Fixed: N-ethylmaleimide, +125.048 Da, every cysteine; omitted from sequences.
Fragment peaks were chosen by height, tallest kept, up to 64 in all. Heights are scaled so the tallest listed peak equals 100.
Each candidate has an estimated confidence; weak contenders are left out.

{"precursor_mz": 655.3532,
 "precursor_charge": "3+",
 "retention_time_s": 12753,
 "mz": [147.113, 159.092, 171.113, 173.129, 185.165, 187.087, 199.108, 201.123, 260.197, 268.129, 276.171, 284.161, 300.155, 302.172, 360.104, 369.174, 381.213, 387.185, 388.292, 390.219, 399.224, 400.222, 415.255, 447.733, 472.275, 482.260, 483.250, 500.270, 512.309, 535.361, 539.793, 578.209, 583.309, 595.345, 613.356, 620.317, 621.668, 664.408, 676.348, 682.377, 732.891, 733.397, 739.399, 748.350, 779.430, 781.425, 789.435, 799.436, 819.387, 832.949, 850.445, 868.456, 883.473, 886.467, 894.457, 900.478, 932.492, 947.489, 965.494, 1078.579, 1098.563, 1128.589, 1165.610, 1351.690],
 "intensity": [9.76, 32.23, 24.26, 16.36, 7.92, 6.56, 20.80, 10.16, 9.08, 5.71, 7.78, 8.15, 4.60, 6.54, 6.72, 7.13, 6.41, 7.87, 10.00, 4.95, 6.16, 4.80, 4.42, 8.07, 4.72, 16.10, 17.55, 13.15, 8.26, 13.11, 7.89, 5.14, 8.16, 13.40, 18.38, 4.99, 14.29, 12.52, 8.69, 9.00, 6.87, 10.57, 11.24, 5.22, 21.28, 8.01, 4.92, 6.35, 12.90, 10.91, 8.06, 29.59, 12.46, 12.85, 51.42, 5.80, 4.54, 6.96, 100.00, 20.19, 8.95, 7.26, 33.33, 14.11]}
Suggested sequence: TPTSILWSIADDEFKLK (0.98)
Explained intensity: 87%; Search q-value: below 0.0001; Species: Drosophila melanogaster; Stretches of unproven order: none
Assignments:
965.494 y8
894.457 y7
1165.610 y10
159.092 imm. W
868.456 b8-H2O
171.113 a2
779.430 y6
199.108 b2
1078.579 y9
613.356 b6
483.250 y8 2+
173.129 internal-SI-CO
482.260 b5-H2O
621.668 y16 3+
1351.690 y11
595.345 b6-H2O
500.270 b5
535.361 y4
886.467 b8
664.408 y5
883.473 y15 2+
832.949 y14 2+
733.397 y12 2+ isotope
201.123 internal-SI
388.292 y3
147.113 y1
260.197 y2
676.348 y11 2+
512.309 internal-PTSIL
583.309 y10 2+
284.161 internal-TSI-H2O
447.733 y7 2+
781.425 b7-H2O
539.793 y9 2+
387.185 b4
276.171 internal-FK
369.174 b4-H2O
947.489 y8-H2O
732.891 y12 2+
360.104 internal-DDE
302.172 internal-TSI
381.213 y6-H2O 2+
799.436 b7
399.224 internal-PTSI
390.219 y6 2+
789.435 y13 2+
472.275 a5
300.155 b3
415.255 internal-TSIL

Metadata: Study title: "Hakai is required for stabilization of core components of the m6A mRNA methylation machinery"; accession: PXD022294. Taxon: Drosophila melanogaster. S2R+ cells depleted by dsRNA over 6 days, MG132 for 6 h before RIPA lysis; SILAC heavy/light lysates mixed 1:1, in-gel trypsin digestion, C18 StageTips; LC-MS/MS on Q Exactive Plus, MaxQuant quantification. Sample details: strain: S2R+; material: cells; genotype: control knockdown (lacZ dsRNA). The peptides come from proteins digested with trypsin. Acquisition: HCD on Q Exactive Plus.